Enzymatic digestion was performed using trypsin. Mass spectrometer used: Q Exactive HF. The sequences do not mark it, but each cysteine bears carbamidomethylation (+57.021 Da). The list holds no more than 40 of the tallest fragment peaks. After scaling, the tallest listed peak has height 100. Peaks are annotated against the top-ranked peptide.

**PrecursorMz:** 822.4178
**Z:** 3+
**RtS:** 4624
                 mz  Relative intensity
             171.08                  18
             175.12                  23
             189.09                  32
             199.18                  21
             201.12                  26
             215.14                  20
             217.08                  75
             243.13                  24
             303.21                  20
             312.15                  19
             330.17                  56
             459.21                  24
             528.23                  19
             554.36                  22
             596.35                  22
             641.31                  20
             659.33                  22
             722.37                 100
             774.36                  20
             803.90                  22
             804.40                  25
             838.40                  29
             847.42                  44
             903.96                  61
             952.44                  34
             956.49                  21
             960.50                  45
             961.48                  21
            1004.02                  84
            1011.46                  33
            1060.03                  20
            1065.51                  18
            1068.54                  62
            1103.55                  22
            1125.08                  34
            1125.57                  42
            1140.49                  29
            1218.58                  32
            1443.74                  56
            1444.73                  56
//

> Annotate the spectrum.
- 722.37: y(12)++
- 1004.02: y(17)++
- 217.08: b(2)+
- 1068.54: y(18)++
- 903.96: y(15)++
- 1443.74: y(12)+
- 330.17: b(3)+
- 960.50: y(16)++
- 847.42: y(14)++
- 1125.08: y(19)++
- 189.09: a(2)+
- 1218.58: y(10)+
- 201.12: internal SI
- 804.40: y(13)++ iso1
- 459.21: b(4)+
- 243.13: internal LE
- 659.33: b(6)+
- 596.35: y(5)+
- 803.90: y(13)++
- 956.49: y(8)+
- 215.14: internal LE-CO
- 641.31: b(6)-H2O+
- 1060.03: y(18)-NH3++
- 312.15: b(3)-H2O+
- 528.23: b(5)-H2O+

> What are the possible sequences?
TN(+0.98)LESILSYPKDFTCVHQALK, probability 95%

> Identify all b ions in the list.
b2, b3, b4 and b6.

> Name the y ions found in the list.
y5, y8, y10, y12, y13, y14, y15, y16, y17, y18 and y19.

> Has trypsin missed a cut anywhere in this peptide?
The chain stayed uncut after K11, which makes 1.

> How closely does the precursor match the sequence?
The theoretical m/z is 822.4175, which gives an error of +0.3 ppm.